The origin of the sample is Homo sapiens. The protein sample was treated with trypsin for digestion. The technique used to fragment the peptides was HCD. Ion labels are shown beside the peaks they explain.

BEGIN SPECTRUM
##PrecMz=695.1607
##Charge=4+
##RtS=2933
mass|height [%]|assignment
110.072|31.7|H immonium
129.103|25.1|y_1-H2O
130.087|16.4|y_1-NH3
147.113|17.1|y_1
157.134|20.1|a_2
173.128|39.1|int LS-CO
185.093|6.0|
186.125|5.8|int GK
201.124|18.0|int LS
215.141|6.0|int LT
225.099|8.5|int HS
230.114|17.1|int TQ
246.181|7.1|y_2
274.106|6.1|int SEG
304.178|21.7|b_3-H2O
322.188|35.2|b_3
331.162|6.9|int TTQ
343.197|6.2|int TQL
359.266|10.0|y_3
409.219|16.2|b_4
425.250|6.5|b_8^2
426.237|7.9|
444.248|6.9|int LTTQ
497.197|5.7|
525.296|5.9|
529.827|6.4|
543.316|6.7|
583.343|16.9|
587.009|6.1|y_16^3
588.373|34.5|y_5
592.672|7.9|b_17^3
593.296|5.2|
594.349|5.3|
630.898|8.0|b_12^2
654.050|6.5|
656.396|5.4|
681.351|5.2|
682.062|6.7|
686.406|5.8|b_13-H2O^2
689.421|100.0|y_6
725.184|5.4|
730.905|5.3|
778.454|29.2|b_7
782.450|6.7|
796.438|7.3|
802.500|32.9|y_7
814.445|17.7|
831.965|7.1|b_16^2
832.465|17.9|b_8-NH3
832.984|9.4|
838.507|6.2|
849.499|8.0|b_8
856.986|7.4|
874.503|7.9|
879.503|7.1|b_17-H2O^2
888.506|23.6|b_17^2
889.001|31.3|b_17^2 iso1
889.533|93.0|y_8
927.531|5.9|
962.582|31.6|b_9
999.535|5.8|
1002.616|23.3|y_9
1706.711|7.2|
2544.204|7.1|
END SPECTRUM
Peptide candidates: {"ALHSKLQALGKIESEGLLSLTTQLVK": "99%"}
Modified residues: none; Calculated mass: 2776.6062 Da; Precursor error: +2.7 ppm; Intensity explained: 81%; Protein: Small ribosomal subunit protein mS27 (MRPS27, Q92552); Taxon: Homo sapiens; Neutral mass: 2776.614 Da; Residues the ladder does not order: A1-H3, K5-Q7, K11-I12, E13-G16, T22-Q23